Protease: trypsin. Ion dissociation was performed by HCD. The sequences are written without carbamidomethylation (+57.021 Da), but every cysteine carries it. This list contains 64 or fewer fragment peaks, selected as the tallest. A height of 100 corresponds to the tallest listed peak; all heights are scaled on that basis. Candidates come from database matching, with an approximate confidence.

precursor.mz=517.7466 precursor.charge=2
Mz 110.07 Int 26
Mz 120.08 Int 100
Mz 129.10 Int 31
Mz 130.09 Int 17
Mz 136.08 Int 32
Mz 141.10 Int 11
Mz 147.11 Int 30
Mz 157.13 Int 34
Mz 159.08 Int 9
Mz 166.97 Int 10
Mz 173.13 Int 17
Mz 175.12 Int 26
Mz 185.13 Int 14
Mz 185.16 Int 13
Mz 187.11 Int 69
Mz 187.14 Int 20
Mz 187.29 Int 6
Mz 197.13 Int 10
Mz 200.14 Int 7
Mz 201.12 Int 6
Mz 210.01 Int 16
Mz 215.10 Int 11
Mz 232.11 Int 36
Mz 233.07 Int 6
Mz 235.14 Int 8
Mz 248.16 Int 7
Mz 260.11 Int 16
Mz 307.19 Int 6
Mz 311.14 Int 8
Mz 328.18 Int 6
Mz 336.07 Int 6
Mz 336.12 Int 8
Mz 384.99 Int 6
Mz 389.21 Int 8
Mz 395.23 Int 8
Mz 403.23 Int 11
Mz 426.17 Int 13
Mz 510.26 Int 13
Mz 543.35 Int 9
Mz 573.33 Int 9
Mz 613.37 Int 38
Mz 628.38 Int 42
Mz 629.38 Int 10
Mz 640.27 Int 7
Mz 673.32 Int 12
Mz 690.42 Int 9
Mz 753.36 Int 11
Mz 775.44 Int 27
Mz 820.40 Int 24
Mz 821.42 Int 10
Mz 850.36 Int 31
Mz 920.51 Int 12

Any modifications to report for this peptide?
No, none to report.

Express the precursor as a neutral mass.
1033.479 Da = 2 × (m/z − 1.00728).

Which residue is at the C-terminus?
Lysine, written K.

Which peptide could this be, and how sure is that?
DVFYDFTK - secure, 99%

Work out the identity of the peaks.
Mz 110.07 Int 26 ?
Mz 120.08 Int 100 imm. F
Mz 129.10 Int 31 y1-18
Mz 130.09 Int 17 y1-17
Mz 136.08 Int 32 imm. Y
Mz 141.10 Int 11 ?
Mz 147.11 Int 30 y1
Mz 157.13 Int 34 ?
Mz 159.08 Int 9 ?
Mz 166.97 Int 10 ?
Mz 173.13 Int 17 ?
Mz 175.12 Int 26 ?
Mz 185.13 Int 14 ?
Mz 185.16 Int 13 ?
Mz 187.11 Int 69 a2
Mz 187.14 Int 20 ?
Mz 187.29 Int 6 ?
Mz 197.13 Int 10 ?
Mz 200.14 Int 7 ?
Mz 201.12 Int 6 ?
Mz 210.01 Int 16 ?
Mz 215.10 Int 11 b2
Mz 232.11 Int 36 ?
Mz 233.07 Int 6 ?
Mz 235.14 Int 8 ?
Mz 248.16 Int 7 y2
Mz 260.11 Int 16 ?
Mz 307.19 Int 6 ?
Mz 311.14 Int 8 ?
Mz 328.18 Int 6 ?
Mz 336.07 Int 6 ?
Mz 336.12 Int 8 ?
Mz 384.99 Int 6 ?
Mz 389.21 Int 8 ?
Mz 395.23 Int 8 y3
Mz 403.23 Int 11 ?
Mz 426.17 Int 13 internal-FYD
Mz 510.26 Int 13 y4
Mz 543.35 Int 9 ?
Mz 573.33 Int 9 ?
Mz 613.37 Int 38 ?
Mz 628.38 Int 42 ?
Mz 629.38 Int 10 ?
Mz 640.27 Int 7 ?
Mz 673.32 Int 12 y5
Mz 690.42 Int 9 ?
Mz 753.36 Int 11 ?
Mz 775.44 Int 27 ?
Mz 820.40 Int 24 y6
Mz 821.42 Int 10 ?
Mz 850.36 Int 31 ?
Mz 920.51 Int 12 ?

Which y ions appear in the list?
y1, y2, y3, y4, y5 and y6.

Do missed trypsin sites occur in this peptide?
None.

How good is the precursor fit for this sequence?
Using the theoretical m/z of 517.7451, one obtains an error of +2.9 ppm.

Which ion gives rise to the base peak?
Identity of m/z 120.08: imm. F - the immonium ion of phenylalanine.